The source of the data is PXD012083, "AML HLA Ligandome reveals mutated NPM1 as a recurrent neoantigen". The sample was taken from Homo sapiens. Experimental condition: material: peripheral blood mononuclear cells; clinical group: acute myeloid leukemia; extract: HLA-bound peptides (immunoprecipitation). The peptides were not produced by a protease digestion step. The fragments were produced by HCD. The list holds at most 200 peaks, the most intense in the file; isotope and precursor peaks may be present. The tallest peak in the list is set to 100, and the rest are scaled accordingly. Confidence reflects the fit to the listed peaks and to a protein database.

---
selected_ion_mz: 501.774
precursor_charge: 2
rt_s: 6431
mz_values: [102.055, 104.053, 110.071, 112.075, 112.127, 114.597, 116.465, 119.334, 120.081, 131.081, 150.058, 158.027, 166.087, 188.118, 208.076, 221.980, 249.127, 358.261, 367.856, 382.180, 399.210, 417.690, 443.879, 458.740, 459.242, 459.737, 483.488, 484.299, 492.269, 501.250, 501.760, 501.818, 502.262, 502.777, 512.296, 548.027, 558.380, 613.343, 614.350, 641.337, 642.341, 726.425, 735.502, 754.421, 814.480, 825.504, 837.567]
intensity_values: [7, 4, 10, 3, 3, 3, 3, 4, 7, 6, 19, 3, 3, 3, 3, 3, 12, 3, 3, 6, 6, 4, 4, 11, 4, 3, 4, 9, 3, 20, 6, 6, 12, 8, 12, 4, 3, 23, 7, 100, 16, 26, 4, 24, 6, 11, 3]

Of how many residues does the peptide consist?
Residues: 9.

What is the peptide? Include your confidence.
GRNALEIVM (99%)

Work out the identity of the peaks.
102.055 imm. E | 104.053 imm. M | 150.058 y1 | 249.127 y2 | 382.180 b4-NH3 | 399.210 b4 | 484.299 a5 | 512.296 b5 | 613.343 a6 | 614.350 a6 isotope | 641.337 b6 | 642.341 b6 isotope | 726.425 a7 | 754.421 b7

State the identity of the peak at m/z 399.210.
The ion b4 accounts for m/z 399.210: the first 4 residues (GRNA), charge 1+.

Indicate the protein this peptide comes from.
Protein strawberry notch homolog 1 (SBNO1, A3KN83), residues 1042 to 1050.

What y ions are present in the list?
y1 and y2.